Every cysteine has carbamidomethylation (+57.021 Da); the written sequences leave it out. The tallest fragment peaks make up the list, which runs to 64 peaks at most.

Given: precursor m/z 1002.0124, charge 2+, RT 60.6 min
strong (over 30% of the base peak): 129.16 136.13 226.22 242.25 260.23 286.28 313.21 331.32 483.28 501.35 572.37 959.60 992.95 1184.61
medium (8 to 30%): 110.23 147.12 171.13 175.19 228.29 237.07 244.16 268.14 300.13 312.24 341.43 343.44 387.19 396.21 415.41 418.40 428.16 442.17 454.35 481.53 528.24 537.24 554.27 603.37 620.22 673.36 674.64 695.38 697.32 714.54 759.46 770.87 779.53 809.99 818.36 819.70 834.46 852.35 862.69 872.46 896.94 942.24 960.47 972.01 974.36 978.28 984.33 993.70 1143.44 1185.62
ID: SATASTATQPKPLEW(diox)LNR (40%)
Labelled peaks:
175.19 y1 +R
959.60 y7
1184.61 y9 +PK
260.23 b3 +SAT
331.32 b4 +A
418.40 b5 +S
603.37 y4-NH3
242.25 b3-H2O
313.21 b4-H2O
501.35 b6-H2O
572.37 b7-H2O
673.36 b8-H2O
992.95 p-H2O^2+
960.47 y7 isotope
1185.62 y9 isotope

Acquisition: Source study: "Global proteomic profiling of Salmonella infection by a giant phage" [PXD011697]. Sample conditions: organism: Salmonella enterica serovar Typhimurium; material: cells; medium: M9CA medium with glucose. The protein sample was treated with trypsin for digestion. Acquired on Orbitrap Fusion Lumos. Low-resolution MS/MS; allow 0.5 m/z on fragment masses.